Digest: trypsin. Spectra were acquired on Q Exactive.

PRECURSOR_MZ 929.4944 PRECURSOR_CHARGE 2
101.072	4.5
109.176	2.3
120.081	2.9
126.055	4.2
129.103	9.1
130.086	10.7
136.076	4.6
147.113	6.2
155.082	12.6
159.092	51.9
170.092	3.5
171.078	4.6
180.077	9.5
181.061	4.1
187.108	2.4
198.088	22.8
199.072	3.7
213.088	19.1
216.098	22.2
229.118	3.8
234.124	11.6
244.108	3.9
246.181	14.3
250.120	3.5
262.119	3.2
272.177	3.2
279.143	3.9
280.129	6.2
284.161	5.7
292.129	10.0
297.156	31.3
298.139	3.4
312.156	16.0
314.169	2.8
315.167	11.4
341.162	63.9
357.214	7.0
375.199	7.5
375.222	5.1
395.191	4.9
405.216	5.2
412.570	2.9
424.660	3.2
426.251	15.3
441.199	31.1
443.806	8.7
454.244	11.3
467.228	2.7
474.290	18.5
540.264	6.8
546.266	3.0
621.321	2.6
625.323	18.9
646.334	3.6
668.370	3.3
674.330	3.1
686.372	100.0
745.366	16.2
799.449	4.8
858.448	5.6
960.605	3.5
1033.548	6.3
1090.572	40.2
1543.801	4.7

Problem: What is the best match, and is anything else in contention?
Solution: QSVPGWIGYAIPDVEVK (0.99)

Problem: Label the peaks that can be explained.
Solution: 101.072 a1; 129.103 y1-H2O; 130.086 y1-NH3; 136.076 imm Y; 147.113 y1; 155.082 int(PG); 159.092 imm W; 187.108 int(SV); 198.088 b2-H2O; 199.072 b2-NH3; 213.088 int(PD); 216.098 b2; 229.118 int(VE); 244.108 int(GW); 246.181 y2; 284.161 int(SVP); 292.129 int(GYA); 297.156 b3-H2O; 298.139 b3-NH3; 312.156 int(PDV); 315.167 b3; 341.162 int(PGW); 357.214 y3-H2O; 375.222 y3; 395.191 b4-NH3; 441.199 int(PDVE); 454.244 int(PGWI); 474.290 y4; 540.264 int(PDVEV); 668.370 y6-H2O; 674.330 int(PGWIGY); 686.372 y6; 799.449 y7; 1033.548 y9; 1090.572 y10; 1543.801 y14

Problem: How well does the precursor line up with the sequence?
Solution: Referenced to the computed m/z of 929.4909, the error is +3.8 ppm.

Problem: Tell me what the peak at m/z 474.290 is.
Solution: Peak m/z 474.290 -> y4: the last 4 residues (VEVK), charge 1+.

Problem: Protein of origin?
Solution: AMP-dependent synthetase/ligase domain-containing protein (HMPREF9195_00215, A0AA87TH25, Treponema medium), residues 349 to 365.

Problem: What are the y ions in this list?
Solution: y1, y2, y3, y4, y6, y7, y9, y10 and y14.